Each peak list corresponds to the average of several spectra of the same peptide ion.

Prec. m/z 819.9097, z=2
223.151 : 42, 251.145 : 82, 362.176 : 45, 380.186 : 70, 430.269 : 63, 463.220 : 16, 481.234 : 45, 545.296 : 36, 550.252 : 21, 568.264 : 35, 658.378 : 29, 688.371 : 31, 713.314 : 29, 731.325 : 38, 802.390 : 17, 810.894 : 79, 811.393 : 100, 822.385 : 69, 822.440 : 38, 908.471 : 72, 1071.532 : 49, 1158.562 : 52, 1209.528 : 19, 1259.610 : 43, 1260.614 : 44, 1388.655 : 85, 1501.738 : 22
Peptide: HLETSYSYLDVVGR
Confidence in the match: confident, 99%
PTMs: none | Elemental formula: C73H111N19O24 | Bond coverage: 9 of 13 | Order not fixed by the main ion series: S7-Y8, V11-R14
Ions assigned:
- 223.15: a2
- 251.15: b2
- 362.18: b3-H2O
- 380.19: b3
- 430.27: y4
- 463.22: b4-H2O
- 481.23: b4
- 545.30: y5
- 550.25: b5-H2O
- 568.26: b5
- 658.38: y6
- 713.31: b6-H2O
- 731.33: b6
- 810.89: p-H2O++
- 811.39: p-H2O++ isotope
- 908.47: y8
- 1071.53: y9
- 1158.56: y10
- 1209.53: b10
- 1259.61: y11
- 1260.61: y11 isotope
- 1388.66: y12
- 1501.74: y13

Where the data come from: The sample derives from Zea mays. Fragmentation | CID.